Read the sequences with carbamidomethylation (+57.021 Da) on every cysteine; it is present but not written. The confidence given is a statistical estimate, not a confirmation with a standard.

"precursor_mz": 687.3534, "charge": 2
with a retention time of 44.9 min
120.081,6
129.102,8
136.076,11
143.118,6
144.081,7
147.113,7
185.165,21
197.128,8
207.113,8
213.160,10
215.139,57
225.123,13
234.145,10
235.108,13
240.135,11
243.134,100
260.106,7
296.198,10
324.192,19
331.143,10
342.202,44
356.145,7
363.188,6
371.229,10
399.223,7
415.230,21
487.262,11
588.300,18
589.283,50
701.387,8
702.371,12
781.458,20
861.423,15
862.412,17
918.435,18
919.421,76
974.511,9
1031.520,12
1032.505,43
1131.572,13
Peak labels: [(147.113, "y1+"), (234.145, "y2+"), (363.188, "y3+"), (589.283, "y5+"), (702.371, "y6+"), (919.421, "y8+"), (1032.505, "y9+"), (1131.572, "y10+"), (243.134, "b2+"), (342.202, "b3+"), (129.102, "y1-H2O+"), (225.123, "b2-H2O+"), (324.192, "b3-H2O+"), (215.139, "a2+"), (185.165, "int. LV-CO"), (213.160, "int. LV"), (331.143, "int. IGC"), (356.145, "int. PQ[+0.9840]E")]
Call: ELVIGCLPQ[+0.9840]ESK
Probability correct: 95%
Not ruled out: none close
Error: +1.0 ppm
Intensity explained: 67%
Bonds covered: 8 of 11
Protein match: Uncharacterized protein (PSYICH_LOCUS2493, A0A9P0CHA6)
Residues: 106-117
Protein's organism: Psylliodes chrysocephalus
Observed mass: 1372.692 Da
Order not fixed by the main ion series: E1-L2, G5-C6, P8-Q9

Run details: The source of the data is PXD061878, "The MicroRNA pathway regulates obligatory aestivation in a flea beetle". The sample was sourced from Psylliodes chrysocephalus. Recorded for this sample: material: whole body, adult females (pool of 4). The proteins had been digested by trypsin. Setup: Q Exactive, HCD.